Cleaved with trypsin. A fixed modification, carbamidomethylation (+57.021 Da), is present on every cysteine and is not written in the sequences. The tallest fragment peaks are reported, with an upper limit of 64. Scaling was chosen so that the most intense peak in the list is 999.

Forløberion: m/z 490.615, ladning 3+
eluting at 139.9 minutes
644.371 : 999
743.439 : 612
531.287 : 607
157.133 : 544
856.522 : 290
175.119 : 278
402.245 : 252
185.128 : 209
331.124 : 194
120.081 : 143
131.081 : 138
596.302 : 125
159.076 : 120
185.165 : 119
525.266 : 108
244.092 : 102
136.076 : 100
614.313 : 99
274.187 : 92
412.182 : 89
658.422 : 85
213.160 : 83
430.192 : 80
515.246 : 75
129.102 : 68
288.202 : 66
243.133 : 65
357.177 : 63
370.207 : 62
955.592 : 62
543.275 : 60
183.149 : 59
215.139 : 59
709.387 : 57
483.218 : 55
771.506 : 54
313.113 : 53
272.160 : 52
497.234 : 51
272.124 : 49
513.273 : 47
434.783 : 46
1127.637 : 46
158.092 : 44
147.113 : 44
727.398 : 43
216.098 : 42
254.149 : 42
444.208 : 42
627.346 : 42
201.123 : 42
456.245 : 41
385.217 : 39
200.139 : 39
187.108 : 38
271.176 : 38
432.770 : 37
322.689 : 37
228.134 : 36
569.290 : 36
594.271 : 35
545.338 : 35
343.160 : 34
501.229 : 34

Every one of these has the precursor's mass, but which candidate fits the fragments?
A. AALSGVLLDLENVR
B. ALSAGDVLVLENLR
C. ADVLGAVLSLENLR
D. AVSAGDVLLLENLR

Answer: B (ALSAGDVLVLENLR). Number of matched b and y ions: 3 for A, 15 for B, 7 for C and 7 for D.

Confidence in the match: 0.99
Fragment ions:
  175.119 y1
  288.202 y2
  402.245 y3
  531.287 y4
  644.371 y5
  322.689 y5²⁺
  743.439 y6
  856.522 y7
  955.592 y8
  1127.637 y10
  185.128 b2
  272.160 b3
  515.246 b6
  614.313 b7
  727.398 b8
  158.092 y1-NH3
  271.176 y2-NH3
  385.217 y3-NH3
  513.273 y4-H2O
  627.346 y5-NH3
  254.149 b3-H2O
  497.234 b6-H2O
  596.302 b7-H2O
  709.387 b8-H2O
  157.133 a2
  131.081 internal SA-CO
  159.076 internal SA
  185.165 internal VL-CO
  200.139 internal NL-CO
  201.123 internal LS
  213.160 internal VL
  215.139 internal LE-CO
  216.098 internal SAG
  228.134 internal NL
  243.133 internal LE
  244.092 internal EN
  272.124 internal GDV
  331.124 internal SAGD
  343.160 internal AGDV
  357.177 internal LEN
  456.245 internal VLEN